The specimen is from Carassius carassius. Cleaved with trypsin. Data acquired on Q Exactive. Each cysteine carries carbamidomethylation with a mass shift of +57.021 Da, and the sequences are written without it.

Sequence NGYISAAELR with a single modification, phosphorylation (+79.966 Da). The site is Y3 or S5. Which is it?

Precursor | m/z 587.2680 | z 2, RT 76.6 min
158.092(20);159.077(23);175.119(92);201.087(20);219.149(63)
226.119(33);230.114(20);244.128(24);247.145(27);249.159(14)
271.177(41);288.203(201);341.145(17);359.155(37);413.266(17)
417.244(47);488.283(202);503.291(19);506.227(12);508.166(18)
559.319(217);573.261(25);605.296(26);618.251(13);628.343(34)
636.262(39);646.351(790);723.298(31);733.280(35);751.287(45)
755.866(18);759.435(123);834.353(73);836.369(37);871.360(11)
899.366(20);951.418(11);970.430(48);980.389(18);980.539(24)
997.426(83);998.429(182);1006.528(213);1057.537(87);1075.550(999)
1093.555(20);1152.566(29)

Localized to Y3: NGY(ph)ISAAELR. y(6) at 646.351 and y(7) at 759.435: consistent with Y3, not with S5.

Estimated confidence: 0.99
Fragment matches: 175.119 (y(1)), 288.203 (y(2)), 417.244 (y(3)), 488.283 (y(4)), 559.319 (y(5)), 646.351 (y(6)), 759.435 (y(7)), 158.092 (y(1)-NH3), 271.177 (y(2)-NH3), 628.343 (y(6)-H2O), 159.077 (internal-SA), 201.087 (internal-AE), 230.114 (internal-SAA), 359.155 (internal-SAAE)